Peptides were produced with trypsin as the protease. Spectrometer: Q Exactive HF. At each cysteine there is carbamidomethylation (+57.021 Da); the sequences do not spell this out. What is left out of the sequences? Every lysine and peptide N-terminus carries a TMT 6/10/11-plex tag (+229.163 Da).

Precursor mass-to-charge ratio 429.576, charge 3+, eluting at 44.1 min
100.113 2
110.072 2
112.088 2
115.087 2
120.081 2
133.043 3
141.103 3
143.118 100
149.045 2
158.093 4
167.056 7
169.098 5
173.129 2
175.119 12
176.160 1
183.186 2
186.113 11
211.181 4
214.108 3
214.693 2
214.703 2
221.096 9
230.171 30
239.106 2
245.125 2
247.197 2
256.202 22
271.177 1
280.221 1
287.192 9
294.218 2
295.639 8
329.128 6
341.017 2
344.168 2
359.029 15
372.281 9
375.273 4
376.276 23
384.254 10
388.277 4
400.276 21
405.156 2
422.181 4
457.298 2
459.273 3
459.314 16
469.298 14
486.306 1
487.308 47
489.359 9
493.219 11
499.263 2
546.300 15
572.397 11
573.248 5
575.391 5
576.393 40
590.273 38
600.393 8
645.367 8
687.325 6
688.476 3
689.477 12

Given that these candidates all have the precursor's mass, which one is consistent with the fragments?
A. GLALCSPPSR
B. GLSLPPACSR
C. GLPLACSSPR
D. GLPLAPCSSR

B, namely GLSLPPACSR. b and y ions that find a matching peak: 3 for A, 11 for B, 3 for C and 3 for D.

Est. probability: 99%
Identified fragments:
imm R-NH3 112.088
imm C(cam) 133.043
y1-NH3 158.093
y1 175.119
cleaved tag 230.171
y2-NH3 245.125
b1 287.192
y5 2+ 295.639
internal PAC 329.128
y6 2+ 344.168
a2 372.281
b2 400.276
y3-NH3 405.156
y3 422.181
a3 459.314
b3-H2O 469.298
b3 487.308
y4 493.219
a4 572.397
y5-NH3 573.248
y5 590.273
b4 600.393
y6 687.325